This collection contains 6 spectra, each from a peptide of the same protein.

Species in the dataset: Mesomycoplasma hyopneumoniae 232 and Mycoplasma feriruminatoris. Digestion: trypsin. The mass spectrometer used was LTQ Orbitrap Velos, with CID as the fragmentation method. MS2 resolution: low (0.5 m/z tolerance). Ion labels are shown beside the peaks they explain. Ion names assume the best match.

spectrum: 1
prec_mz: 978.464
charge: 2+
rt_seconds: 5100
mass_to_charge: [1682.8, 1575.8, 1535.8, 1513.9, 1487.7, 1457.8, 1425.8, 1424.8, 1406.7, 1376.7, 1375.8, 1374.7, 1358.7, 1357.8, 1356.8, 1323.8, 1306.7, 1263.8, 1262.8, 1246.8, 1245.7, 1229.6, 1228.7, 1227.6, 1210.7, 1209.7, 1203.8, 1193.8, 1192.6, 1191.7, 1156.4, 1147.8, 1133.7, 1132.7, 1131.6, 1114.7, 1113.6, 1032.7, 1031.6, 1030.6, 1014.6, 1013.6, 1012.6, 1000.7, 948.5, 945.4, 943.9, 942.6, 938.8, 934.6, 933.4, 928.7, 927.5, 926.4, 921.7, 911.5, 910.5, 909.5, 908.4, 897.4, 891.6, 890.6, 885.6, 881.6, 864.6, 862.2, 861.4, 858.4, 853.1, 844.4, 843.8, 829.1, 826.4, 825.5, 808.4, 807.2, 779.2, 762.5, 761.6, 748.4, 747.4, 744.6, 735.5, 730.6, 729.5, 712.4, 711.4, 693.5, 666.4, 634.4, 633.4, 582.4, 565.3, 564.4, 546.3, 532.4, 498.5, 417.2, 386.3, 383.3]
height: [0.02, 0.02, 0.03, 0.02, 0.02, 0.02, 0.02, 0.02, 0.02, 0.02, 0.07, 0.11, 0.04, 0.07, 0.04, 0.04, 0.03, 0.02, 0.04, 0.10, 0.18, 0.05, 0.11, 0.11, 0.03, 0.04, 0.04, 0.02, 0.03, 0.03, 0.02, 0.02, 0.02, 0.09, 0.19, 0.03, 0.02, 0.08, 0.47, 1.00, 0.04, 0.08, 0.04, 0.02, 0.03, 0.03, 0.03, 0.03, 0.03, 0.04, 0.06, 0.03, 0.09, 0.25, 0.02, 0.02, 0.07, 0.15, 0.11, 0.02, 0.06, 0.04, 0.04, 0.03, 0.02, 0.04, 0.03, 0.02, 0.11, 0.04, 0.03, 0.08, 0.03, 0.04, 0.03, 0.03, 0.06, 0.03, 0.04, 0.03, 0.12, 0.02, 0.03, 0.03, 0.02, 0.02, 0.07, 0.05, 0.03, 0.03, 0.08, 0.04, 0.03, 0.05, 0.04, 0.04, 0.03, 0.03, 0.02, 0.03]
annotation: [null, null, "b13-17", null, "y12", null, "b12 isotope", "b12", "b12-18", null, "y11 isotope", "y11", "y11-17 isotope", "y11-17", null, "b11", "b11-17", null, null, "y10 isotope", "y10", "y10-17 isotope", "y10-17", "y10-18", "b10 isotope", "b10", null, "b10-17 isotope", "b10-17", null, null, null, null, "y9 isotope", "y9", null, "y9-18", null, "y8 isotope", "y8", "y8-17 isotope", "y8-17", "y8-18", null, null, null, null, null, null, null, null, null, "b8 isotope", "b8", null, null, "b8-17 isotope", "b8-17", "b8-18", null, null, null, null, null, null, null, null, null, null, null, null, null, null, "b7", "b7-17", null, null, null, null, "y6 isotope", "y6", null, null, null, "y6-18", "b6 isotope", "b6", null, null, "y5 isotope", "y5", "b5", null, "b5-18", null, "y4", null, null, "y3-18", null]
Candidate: AYFSLENTPWNTQEQK - 99%

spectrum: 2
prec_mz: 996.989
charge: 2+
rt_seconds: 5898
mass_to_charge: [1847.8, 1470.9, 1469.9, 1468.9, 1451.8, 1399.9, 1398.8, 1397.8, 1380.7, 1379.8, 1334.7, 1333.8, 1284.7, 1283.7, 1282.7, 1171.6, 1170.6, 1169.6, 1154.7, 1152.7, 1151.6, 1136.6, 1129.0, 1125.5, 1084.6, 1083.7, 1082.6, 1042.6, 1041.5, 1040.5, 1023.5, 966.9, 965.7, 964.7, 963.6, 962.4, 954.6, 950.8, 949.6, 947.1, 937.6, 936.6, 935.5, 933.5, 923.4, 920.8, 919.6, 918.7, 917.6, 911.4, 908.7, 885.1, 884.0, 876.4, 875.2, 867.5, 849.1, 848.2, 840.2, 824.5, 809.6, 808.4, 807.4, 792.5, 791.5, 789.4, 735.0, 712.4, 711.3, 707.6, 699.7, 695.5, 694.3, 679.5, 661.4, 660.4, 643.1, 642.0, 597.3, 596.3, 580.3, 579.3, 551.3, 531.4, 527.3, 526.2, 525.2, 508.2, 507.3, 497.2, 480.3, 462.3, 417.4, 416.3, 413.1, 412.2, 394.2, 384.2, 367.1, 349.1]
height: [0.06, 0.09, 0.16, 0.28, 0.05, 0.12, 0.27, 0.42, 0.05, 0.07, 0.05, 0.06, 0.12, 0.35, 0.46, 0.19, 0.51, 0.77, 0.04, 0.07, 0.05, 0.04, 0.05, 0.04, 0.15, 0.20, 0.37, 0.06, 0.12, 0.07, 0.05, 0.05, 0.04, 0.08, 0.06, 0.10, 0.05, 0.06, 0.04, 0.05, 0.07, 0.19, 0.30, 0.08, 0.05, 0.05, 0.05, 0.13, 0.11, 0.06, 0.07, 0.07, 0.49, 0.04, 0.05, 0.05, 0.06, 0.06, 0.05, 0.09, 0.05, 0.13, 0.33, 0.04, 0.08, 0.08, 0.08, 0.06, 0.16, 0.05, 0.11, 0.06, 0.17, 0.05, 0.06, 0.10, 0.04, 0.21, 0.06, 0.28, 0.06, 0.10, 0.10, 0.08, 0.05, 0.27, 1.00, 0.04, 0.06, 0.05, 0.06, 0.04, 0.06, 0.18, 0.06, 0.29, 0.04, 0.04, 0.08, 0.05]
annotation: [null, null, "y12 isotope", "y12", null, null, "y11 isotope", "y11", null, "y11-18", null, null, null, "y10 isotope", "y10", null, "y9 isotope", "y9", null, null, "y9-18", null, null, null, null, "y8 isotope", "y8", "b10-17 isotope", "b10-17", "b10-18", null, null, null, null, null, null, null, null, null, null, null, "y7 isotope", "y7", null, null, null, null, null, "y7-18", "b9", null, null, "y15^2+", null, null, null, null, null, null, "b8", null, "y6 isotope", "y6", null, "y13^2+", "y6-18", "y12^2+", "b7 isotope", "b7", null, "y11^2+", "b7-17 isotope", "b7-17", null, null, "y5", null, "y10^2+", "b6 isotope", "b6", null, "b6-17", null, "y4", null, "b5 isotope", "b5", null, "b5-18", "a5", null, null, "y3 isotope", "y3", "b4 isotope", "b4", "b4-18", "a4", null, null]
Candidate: [Gln->pyro-Glu]-QDANLADLSFQFEDLRK - 99%

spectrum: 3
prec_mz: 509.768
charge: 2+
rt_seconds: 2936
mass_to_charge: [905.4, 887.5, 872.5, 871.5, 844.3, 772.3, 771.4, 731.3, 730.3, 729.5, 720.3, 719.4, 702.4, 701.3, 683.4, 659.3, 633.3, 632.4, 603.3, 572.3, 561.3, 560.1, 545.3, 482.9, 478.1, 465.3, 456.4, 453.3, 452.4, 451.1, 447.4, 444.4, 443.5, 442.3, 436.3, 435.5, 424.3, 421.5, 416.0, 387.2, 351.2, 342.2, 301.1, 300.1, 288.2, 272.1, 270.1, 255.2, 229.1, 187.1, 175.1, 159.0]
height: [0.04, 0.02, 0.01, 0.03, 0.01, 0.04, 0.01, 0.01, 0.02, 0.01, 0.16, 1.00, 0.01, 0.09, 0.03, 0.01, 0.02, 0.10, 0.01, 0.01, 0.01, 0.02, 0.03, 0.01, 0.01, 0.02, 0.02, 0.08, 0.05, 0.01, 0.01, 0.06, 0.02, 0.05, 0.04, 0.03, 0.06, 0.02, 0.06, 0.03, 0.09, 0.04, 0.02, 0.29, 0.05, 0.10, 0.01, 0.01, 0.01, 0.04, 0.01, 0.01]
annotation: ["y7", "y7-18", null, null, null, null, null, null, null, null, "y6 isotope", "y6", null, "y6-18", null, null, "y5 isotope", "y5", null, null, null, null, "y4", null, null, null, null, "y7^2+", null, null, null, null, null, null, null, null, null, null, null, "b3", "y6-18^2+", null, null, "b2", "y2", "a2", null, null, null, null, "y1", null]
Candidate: IWSSEQIR - 99%

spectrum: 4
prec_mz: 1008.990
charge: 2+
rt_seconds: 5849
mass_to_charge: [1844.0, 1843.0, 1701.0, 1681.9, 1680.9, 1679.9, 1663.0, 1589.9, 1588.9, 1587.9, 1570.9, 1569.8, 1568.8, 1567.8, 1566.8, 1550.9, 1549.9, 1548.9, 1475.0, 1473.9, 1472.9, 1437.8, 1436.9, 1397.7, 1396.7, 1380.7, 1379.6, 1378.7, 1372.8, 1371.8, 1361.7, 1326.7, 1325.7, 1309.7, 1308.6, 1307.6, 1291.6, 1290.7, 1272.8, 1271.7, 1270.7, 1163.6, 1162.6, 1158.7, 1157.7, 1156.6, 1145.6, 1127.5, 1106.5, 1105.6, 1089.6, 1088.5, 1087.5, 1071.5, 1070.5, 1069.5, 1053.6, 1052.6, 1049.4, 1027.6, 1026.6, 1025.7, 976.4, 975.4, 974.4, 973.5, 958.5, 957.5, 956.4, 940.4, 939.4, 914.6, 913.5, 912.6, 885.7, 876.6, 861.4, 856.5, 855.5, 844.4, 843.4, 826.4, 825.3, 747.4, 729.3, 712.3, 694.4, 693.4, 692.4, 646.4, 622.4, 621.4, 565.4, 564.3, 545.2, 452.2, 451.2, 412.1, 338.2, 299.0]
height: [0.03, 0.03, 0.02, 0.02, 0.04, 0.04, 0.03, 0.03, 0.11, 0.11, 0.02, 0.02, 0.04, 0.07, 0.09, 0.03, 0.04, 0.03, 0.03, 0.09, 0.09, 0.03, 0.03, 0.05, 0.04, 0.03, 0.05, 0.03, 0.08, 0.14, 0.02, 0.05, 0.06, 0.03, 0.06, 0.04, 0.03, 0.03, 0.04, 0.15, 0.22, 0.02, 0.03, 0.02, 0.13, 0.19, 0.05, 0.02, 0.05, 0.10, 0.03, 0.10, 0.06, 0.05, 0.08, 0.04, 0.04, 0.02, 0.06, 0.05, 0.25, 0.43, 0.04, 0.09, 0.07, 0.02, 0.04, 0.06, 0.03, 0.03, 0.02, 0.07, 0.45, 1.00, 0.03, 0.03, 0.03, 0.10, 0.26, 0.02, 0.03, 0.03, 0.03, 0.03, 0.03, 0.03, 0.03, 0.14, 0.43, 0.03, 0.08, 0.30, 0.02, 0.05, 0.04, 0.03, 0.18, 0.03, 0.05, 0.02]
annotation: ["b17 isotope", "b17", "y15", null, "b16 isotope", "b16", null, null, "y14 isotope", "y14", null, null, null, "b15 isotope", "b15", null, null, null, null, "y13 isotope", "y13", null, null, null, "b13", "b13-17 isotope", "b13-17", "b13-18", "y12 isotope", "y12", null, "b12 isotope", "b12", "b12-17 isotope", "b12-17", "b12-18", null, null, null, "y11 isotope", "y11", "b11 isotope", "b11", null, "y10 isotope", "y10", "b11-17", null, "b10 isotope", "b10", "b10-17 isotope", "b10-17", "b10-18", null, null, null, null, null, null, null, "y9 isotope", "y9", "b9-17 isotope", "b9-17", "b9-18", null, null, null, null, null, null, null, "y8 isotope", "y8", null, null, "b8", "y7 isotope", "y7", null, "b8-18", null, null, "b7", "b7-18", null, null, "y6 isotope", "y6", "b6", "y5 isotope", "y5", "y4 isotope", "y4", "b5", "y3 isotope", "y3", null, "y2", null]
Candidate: NDSLDTTNMLGYAGILYR - 99%

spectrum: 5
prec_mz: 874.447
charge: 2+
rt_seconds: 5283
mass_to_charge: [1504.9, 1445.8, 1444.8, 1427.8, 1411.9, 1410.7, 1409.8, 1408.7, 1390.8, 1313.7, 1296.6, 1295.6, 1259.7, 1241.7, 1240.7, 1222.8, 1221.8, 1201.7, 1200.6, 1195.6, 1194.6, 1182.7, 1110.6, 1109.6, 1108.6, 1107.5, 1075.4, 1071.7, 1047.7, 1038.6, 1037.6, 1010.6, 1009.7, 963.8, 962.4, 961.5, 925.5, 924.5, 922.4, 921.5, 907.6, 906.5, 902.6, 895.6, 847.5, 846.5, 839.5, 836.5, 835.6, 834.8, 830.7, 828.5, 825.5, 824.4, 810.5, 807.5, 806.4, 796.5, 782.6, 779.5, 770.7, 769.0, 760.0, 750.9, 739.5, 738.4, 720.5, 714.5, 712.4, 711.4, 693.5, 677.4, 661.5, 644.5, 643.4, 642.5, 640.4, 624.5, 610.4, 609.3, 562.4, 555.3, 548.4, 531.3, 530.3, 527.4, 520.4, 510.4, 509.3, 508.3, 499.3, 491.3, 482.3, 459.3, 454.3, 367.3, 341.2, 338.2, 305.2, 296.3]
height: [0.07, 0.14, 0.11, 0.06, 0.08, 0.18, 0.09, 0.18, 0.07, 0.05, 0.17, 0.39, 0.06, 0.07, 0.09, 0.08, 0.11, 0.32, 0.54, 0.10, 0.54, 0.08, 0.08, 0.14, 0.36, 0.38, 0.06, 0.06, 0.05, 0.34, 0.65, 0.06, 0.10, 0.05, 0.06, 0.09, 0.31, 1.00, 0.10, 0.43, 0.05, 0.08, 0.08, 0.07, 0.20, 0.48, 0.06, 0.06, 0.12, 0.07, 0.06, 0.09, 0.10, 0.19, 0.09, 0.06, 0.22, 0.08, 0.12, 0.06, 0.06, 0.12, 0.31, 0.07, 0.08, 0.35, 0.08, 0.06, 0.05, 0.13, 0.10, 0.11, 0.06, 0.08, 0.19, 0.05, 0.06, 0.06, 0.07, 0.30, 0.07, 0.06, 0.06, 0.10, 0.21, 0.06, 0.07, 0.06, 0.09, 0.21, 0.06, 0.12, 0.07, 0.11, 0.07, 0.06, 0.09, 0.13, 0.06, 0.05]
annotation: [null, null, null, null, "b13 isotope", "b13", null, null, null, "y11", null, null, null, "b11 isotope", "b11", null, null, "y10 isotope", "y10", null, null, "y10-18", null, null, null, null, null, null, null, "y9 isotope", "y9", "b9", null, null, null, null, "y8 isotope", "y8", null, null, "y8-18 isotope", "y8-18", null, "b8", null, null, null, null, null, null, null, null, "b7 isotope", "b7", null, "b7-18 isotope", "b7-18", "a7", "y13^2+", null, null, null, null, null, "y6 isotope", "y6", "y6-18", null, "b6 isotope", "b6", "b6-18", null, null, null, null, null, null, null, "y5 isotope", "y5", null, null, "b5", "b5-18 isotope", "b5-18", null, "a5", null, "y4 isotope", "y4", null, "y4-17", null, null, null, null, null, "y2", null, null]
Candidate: LAYSLYLADETGIYR - 99%

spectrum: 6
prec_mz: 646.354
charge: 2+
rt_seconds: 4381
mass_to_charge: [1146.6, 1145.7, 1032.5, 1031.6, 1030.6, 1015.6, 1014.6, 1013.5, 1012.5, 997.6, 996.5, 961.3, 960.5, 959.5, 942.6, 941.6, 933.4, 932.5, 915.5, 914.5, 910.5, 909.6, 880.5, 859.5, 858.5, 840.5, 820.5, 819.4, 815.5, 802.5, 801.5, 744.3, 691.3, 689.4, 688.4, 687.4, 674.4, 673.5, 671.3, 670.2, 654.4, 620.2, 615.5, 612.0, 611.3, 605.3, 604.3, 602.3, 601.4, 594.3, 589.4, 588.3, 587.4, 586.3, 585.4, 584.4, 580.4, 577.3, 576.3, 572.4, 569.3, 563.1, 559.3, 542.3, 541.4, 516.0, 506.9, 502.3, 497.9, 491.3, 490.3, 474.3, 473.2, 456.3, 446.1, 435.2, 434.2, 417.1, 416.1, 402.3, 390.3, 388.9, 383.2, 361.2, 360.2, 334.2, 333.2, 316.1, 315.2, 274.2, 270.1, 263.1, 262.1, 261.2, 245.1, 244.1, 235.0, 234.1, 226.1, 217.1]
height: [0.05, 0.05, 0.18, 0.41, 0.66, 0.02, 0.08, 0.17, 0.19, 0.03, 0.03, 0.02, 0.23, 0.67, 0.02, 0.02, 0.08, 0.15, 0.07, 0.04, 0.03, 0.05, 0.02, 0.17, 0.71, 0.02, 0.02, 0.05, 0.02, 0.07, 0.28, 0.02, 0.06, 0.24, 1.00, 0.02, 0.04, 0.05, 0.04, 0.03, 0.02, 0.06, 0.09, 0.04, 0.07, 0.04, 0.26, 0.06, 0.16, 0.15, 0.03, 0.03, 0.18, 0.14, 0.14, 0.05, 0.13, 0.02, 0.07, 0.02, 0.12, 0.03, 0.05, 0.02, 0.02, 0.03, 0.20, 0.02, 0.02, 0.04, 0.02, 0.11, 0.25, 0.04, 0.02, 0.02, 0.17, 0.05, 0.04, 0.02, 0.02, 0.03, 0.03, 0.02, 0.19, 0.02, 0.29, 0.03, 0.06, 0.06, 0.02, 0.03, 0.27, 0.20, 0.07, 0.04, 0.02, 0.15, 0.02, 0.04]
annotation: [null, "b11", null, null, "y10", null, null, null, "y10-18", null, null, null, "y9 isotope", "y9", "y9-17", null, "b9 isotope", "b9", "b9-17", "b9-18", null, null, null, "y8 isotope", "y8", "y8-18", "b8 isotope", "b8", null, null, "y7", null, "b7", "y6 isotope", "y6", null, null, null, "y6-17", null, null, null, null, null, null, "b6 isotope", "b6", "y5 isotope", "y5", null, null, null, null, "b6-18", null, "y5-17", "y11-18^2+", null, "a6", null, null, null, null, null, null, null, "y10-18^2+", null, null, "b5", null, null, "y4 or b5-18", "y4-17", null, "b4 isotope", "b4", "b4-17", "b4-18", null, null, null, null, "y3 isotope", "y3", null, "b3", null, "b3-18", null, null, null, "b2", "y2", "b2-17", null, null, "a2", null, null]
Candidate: NFATGISQIVNK - 99%

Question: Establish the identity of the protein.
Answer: P60-like lipoprotein (mhp364, Q600U0, Mesomycoplasma hyopneumoniae).

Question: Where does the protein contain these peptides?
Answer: NFATGISQIVNK (152-163), NDSLDTTNMLGYAGILYR (276-293), QDANLADLSFQFEDLRK (294-310), IWSSEQIR (326-333), AYFSLENTPWNTQEQK (477-492), LAYSLYLADETGIYR (495-509).

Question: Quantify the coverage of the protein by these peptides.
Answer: That is 86 of 532 residues, so 16%.